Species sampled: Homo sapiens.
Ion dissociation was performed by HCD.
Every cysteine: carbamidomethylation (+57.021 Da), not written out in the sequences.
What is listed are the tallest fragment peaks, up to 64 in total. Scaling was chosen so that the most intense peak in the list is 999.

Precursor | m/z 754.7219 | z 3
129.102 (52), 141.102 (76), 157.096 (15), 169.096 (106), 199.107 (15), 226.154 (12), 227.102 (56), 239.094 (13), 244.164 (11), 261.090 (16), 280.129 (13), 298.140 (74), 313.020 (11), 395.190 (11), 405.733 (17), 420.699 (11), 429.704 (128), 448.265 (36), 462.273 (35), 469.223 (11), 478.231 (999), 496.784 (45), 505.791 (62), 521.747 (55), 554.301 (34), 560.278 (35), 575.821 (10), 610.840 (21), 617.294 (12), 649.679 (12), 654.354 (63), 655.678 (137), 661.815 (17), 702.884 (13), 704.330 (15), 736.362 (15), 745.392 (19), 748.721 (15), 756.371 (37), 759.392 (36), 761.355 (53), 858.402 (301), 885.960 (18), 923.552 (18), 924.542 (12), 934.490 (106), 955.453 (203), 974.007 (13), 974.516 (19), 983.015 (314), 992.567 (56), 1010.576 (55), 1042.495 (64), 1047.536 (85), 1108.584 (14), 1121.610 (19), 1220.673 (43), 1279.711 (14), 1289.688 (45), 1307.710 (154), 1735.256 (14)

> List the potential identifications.
APEPPPRPPPALSPPGSGPGSGSR (very strong)

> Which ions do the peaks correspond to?
y6 (560.278), y7 (617.294), y8 (704.330), y9 (761.355), y10 (858.402), y10(2+) (429.704), y11 (955.453), y11(2+) (478.231), y12 (1042.495), y12(2+) (521.747), y17(2+) (759.392), y19(2+) (885.960), y20(2+) (934.490), y21(2+) (983.015), y21(3+) (655.678), y22(2+) (1047.536), b2 (169.096), b3 (298.140), b4 (395.190), b7 (745.392), b11(2+) (554.301), b12 (1220.673), b12(2+) (610.840), b13 (1307.710), b13(2+) (654.354), b14(2+) (702.884), y10-H2O(2+) (420.699), y11-H2O(2+) (469.223), y21-H2O(2+) (974.007), b3-H2O (280.129), b13-H2O (1289.688), a2 (141.102), a13 (1279.711), prec-H2O(3+) (748.721), int PE-CO (199.107), int PE (227.102), int PPPR (448.265), y21-H2O(2+)+i (974.516)